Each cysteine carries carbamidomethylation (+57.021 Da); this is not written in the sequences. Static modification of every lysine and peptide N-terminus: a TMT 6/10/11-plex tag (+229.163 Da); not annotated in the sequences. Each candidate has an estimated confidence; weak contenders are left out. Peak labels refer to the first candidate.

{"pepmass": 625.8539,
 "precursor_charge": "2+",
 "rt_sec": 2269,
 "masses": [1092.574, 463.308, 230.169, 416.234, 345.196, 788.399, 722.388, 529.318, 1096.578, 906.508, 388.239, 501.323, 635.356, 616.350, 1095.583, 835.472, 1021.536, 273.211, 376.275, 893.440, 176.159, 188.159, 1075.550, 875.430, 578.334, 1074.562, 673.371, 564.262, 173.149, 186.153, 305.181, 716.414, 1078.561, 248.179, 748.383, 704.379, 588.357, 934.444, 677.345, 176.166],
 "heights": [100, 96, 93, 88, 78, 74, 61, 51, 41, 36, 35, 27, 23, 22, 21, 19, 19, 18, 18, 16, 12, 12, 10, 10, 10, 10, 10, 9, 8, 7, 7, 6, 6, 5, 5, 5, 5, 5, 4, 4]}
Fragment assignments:
ion	m/z
y2	463.308
whole tag	230.169
b2	416.234
b1	345.196
b6	788.399
y5	722.388
b3	529.318
y7	906.508
a2	388.239
a3	501.323
y4	635.356
b4	616.350
y6	835.472
y1	376.275
b7	875.430
y3	578.334
b5	673.371
y5-H2O	704.379
a4	588.357
Possible peptides:
1) DAISGDSK (50%)
2) DALSGDSK (50%)
I/L variants: identical fragment masses.
Measured neutral mass: 1249.693 Da

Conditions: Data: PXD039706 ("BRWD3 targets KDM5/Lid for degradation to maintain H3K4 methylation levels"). Sample source (organism): Drosophila melanogaster. Enzyme: trypsin. Instrument = Orbitrap Fusion; fragmentation = HCD.